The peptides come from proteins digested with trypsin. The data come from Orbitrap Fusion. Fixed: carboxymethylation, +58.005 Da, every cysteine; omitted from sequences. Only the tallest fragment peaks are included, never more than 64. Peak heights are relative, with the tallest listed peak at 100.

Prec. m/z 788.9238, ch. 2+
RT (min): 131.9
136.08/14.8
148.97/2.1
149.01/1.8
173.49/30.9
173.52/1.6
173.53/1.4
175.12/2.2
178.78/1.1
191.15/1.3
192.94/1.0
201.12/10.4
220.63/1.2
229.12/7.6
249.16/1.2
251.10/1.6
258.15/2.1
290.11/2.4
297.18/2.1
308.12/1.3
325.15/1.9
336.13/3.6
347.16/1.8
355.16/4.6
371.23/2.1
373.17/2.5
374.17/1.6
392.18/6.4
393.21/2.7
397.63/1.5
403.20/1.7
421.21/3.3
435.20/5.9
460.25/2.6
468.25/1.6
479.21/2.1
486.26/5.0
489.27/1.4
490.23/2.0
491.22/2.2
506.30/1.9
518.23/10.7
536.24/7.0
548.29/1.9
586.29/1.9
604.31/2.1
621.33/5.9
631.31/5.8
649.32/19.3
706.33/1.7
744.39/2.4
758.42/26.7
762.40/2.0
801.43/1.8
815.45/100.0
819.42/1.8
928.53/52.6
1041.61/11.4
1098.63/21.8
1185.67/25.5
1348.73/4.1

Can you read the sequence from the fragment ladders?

Precursor neutral mass is 1575.833 Da (m/z 788.9238, charge state 2+).

Take water plus a proton (19.018) as the start and read the y series from the C-terminus:
y1 175.12: +156.10 = R
y2 336.13: +161.01 = C(+58.01)
y3 435.20: +99.07 = V
y4 548.29: +113.09 = L/I
y6 758.42: +210.13 = a gap, perhaps L/I + P
y7 815.45: +57.03 = G
y8 928.53: +113.08 = L/I
y9 1041.61: +113.08 = L/I
y10 1098.63: +57.02 = G
y11 1185.67: +87.04 = S
y12 1348.73: +163.06 = Y
Gap between the last y ion and the whole peptide (MH+): 228.11 = a gap, perhaps D + L/I, or E + V, or M + P

b series read N-terminus first; origin at a proton (1.007):
b2 229.12: +228.11 = a gap, perhaps D + L/I, or E + V, or M + P
b3 392.18: +163.06 = Y
b4 479.21: +87.03 = S
b5 536.24: +57.03 = G
b6 649.32: +113.08 = L/I
b7 762.40: +113.08 = L/I
b8 819.42: +57.02 = G

Sequence with mass gaps: <gap 228.11>YSGLLG<gap 210.13>LVCR. Mass does not tell L from I, so L stands for either.

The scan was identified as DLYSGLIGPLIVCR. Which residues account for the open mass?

DL weighs 228.111, for the gap of 228.11.
PL weighs 210.137, for the gap of 210.13.
Total: 1575.833 Da calculated, 1575.833 Da from the precursor.

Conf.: 0.99
Peak assignments: y1 = 175.12 | y2 = 336.13 | y3 = 435.20 | y4 = 548.29 | y6 = 758.42 | y7 = 815.45 | y8 = 928.53 | y9 = 1041.61 | y10 = 1098.63 | y11 = 1185.67 | y12 = 1348.73 | b2 = 229.12 | b3 = 392.18 | b4 = 479.21 | b5 = 536.24 | b6 = 649.32 | b7 = 762.40 | b8 = 819.42 | b3-H2O = 374.17 | b5-H2O = 518.23 | b6-H2O = 631.31 | b7-H2O = 744.39 | a2 = 201.12 | a6 = 621.33 | internal YS = 251.10 | internal SGL = 258.15 | internal YSG-H2O = 290.11 | internal YSG = 308.12 | internal SGLI = 371.23 | internal LYSG = 421.21 | imm. Y = 136.08